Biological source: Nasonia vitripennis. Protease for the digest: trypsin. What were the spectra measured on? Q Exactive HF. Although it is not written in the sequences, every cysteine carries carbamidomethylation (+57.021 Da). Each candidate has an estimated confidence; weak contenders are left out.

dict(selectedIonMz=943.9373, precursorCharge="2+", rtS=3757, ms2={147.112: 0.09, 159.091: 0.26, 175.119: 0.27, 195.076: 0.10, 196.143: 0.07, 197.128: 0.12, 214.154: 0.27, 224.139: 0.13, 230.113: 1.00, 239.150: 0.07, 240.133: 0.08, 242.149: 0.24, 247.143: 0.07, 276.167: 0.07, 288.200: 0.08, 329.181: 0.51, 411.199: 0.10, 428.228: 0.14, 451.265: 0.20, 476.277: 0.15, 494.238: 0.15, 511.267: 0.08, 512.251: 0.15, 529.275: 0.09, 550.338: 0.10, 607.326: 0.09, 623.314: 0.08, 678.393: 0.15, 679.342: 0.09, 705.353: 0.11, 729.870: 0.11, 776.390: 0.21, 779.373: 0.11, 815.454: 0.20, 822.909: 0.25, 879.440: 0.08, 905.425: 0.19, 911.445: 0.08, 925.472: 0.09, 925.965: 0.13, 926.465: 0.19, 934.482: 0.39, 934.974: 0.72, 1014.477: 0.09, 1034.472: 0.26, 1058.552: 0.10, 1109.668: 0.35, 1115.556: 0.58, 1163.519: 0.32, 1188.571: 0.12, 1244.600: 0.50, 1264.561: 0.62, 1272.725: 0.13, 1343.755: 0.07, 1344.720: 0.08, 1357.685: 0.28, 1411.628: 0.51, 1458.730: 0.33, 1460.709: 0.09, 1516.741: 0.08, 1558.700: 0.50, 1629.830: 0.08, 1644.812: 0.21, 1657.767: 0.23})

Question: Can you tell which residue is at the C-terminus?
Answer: Arginine [R].

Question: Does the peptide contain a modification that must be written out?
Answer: No modification to report.

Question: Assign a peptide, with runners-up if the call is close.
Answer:
1. TQVFFTEEEANDSITR, probability 90%

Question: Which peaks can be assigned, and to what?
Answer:
- y1, 175.119
- b2, 230.113
- y2, 276.167
- b3, 329.181
- y4, 476.277
- b5, 623.314
- y6, 705.353
- y7, 776.390
- y8, 905.425
- y9, 1034.472
- y10, 1163.519
- y11, 1264.561
- y13, 1558.700
- y14, 1657.767

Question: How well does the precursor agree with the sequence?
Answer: The m/z calculates to 943.9420, so the error is -4.9 ppm.

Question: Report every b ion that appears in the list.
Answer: b2, b3 and b5.

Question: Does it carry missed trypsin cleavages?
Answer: Zero.